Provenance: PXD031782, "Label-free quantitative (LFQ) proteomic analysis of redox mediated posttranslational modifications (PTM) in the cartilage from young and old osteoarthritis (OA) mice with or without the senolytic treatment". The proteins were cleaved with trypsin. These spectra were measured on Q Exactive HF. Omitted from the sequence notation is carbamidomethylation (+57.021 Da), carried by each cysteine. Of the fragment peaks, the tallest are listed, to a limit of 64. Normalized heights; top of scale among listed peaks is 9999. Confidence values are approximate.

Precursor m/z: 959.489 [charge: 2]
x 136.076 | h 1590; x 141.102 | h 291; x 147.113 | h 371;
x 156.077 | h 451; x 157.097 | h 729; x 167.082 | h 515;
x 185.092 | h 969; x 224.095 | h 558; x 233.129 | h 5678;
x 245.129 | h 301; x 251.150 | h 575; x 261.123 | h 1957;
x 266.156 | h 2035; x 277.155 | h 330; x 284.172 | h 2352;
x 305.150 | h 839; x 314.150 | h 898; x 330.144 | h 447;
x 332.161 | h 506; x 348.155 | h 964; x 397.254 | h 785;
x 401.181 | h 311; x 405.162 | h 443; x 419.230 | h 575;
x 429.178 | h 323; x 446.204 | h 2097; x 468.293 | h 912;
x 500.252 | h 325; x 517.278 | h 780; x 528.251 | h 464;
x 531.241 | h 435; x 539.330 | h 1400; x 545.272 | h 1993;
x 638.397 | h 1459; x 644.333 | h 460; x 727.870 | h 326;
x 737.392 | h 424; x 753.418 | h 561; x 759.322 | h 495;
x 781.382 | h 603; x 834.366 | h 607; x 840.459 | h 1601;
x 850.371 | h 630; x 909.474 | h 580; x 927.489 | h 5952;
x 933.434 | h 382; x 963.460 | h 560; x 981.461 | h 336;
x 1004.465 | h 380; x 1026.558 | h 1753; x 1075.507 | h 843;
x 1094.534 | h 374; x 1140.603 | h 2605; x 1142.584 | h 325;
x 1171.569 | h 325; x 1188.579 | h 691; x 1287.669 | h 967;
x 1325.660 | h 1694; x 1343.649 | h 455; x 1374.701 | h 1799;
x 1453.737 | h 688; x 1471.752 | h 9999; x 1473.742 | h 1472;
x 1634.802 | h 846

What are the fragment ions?
136.076 = Imm-Y, 147.113 = y1, 157.097 = internal-SP-CO, 167.082 = internal-SP-H2O, 185.092 = internal-SP, 233.129 = internal-PY-CO, 251.150 = internal-LH, 261.123 = internal-PY, 284.172 = y2, 314.150 = internal-PSF-H2O, 330.144 = internal-SPY-H2O, 332.161 = internal-PSF, 348.155 = internal-SPY, 397.254 = y3, 446.204 = internal-PSFN, 468.293 = y4, 539.330 = y5, 545.272 = internal-PSFNV, 638.397 = y6, 644.333 = y12++, 727.870 = y14-NH3++, 753.418 = y7, 840.459 = y8, 909.474 = y9-H2O, 927.489 = y9, 1026.558 = y10, 1140.603 = y11, 1287.669 = y12, 1374.701 = y13, 1453.737 = y14-H2O, 1471.752 = y14, 1634.802 = b16

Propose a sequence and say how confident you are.
VSPYPSFNVSSDVAALHK (confidence 99%)

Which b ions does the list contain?
b16.

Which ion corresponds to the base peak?
The ion y14 gives the peak at m/z 1471.752; it corresponds to the last 14 residues (PSFNVSSDVAALHK), charge 1+.